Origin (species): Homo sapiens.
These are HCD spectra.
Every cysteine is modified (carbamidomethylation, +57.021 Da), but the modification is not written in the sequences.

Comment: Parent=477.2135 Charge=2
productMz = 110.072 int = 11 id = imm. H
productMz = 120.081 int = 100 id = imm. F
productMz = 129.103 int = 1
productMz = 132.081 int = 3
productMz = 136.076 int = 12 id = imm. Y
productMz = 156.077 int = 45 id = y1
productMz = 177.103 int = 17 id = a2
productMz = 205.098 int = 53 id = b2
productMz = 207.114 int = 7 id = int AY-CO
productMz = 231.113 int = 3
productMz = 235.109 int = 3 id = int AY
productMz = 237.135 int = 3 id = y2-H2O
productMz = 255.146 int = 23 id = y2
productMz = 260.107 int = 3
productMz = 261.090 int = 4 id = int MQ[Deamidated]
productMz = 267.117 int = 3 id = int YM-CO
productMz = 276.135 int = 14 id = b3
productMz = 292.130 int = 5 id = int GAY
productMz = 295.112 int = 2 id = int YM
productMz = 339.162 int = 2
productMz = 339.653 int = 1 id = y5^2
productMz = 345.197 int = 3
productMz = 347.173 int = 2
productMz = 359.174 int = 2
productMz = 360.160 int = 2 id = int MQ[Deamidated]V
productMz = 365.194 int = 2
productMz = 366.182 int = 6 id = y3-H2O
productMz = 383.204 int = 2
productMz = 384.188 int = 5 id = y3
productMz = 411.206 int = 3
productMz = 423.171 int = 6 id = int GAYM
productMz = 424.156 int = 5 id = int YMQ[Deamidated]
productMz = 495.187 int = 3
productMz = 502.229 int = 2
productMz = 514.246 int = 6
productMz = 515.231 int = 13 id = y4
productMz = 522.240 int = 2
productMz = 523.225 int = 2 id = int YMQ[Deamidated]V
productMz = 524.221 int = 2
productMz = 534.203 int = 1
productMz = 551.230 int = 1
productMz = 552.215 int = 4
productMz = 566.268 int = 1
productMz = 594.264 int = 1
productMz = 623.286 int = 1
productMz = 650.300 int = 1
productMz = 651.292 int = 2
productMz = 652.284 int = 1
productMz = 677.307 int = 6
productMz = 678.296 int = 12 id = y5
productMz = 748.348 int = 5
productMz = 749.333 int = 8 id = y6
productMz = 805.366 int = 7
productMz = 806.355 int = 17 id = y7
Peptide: FGAYMQ[Deamidated]VH, confident
Precursor error: +1.2 ppm | Precursor neutral mass: 952.412 Da | Residues the ladder does not order: none